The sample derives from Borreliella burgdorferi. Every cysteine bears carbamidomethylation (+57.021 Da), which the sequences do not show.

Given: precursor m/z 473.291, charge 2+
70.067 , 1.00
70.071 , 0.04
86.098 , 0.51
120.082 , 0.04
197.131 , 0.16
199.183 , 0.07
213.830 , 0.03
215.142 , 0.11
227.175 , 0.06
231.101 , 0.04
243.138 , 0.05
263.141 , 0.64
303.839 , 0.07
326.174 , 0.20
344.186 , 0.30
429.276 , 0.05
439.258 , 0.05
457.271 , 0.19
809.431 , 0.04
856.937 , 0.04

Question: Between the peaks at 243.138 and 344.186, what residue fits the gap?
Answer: The step is 101.048; threonine (T) has residue mass 101.048 and matches it.

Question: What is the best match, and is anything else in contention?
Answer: [Acetyl]-SITILIMI [0.99]

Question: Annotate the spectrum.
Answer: y2 at 263.141; Imm-L/I at 86.098; b3 at 344.186; b3-H2O at 326.174; b4 at 457.271; a2 at 215.142; int(IL-CO) at 199.183; int(IL) at 227.175; b4-H2O at 439.258; b2 at 243.138; a4 at 429.276

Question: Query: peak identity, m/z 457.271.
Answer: The peak at m/z 457.271 is the ion b4, which here means the first 4 residues (SITI), charge 1+.

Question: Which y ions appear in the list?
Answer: y2.

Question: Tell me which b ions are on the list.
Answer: b2, b3 and b4.